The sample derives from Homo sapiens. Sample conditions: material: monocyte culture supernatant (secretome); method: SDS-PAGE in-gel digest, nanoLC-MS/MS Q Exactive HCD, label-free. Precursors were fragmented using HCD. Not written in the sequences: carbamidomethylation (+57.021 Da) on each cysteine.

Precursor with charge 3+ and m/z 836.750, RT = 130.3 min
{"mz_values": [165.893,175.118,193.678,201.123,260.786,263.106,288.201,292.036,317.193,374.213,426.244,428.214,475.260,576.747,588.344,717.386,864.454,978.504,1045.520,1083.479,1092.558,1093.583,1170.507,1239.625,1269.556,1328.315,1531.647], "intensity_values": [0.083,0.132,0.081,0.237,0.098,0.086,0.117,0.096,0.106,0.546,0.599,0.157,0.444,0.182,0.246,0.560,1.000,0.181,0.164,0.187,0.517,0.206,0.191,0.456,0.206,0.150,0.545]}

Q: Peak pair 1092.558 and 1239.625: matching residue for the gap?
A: The spacing comes out at 147.067. That corresponds to phenylalanine (F), residue mass 147.068.

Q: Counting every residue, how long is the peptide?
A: Residue count: 23.

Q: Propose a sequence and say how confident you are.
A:
* (+43.01)-NRIPESGGDNSVFDIFELTGAAR, probability 90%

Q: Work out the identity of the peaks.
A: y1 175.12; y3 317.19; y4 374.21; y5 475.26; b11-H2O++ 576.75; y6 588.34; y7 717.39; y8 864.45; b10 1083.48; y10 1092.56; b11 1170.51; y11 1239.63